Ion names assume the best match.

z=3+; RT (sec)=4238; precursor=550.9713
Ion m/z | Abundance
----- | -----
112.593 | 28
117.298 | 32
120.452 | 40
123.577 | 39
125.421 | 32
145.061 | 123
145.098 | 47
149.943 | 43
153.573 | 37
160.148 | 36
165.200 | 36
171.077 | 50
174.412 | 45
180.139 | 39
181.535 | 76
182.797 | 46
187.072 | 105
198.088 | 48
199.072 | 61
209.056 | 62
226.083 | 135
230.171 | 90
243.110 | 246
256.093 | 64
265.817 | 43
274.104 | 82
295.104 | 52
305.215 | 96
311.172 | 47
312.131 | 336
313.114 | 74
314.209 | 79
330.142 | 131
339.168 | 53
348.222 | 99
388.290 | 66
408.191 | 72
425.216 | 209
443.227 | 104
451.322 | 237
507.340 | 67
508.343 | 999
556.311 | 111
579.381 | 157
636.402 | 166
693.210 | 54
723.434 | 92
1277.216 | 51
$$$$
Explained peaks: 451.322 [y1] | 508.343 [y2] | 579.381 [y3] | 636.402 [y4] | 723.434 [y5] | 243.110 [b2] | 330.142 [b3] | 443.227 [b4] | 556.311 [b5] | 226.083 [b2-NH3] | 312.131 [b3-H2O] | 313.114 [b3-NH3] | 425.216 [b4-H2O] | 145.061 [internal-SG] | 187.072 [internal-GE] | 256.093 [internal-SGE-H2O] | 274.104 [internal-SGE] | 314.209 [internal-SII] | 305.215 [intact tag]
Peptide call: NQSIIVSGESGAGK(+304.21)
Estimated confidence: 0.99
Mods: a TMTpro tag on K14; Molecular formula: C63[13C]7H120N18[15N]2O25; Mass error: +0.7 ppm; Backbone bonds with an ion: 9 of 13; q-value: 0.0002; Residues the ladder does not order: N1-Q2, V6-E9

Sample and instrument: Sample organism: Mus musculus. The sample: strain: Ts65Dn x B6C3F1 offspring; material: cerebral cortex synaptic fraction; extract: Triton-insoluble synaptic fraction. The sample was digested using trypsin. Measured on Orbitrap Fusion.